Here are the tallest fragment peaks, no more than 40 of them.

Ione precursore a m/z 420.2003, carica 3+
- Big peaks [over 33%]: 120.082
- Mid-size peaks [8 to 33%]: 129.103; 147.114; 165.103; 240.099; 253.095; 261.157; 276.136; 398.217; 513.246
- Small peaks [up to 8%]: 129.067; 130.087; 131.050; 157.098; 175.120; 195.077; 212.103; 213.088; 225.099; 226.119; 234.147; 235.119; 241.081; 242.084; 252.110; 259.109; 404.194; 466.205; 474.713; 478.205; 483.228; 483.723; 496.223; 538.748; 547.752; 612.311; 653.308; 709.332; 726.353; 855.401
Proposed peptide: FQQENVDHNK
Chance of being right: 99%
Mods: none
Monoisotopic mass: 1257.5738 Da
Mass error: +4.2 ppm
Share of listed intensity explained: 74%
Peak identities: {"147.114": "y(1)", "261.157": "y(2)", "398.217": "y(3)", "513.246": "y(4)", "612.311": "y(5)", "726.353": "y(6)", "855.401": "y(7)", "276.136": "b(2)", "404.194": "b(3)", "129.103": "y(1)-H2O", "130.087": "y(1)-NH3", "496.223": "y(4)-NH3", "709.332": "y(6)-NH3", "483.228": "y(8)-H2O++", "483.723": "y(8)-NH3++", "547.752": "y(9)-NH3++", "259.109": "b(2)-NH3", "225.099": "DH-CO internal", "252.110": "HN internal", "253.095": "DH internal", "466.205": "NVDH internal", "120.082": "immonium F"}

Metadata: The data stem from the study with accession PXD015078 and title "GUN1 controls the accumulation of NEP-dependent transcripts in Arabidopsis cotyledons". The sample under study is from Arabidopsis thaliana. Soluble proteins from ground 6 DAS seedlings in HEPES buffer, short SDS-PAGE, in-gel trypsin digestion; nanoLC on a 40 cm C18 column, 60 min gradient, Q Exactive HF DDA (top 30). The sample: strain: Col-0; genotype: wild type; material: seedlings (cotyledons); treatment: lincomycin; time: 6 days after sowing; extract: soluble protein fraction. Digested with trypsin.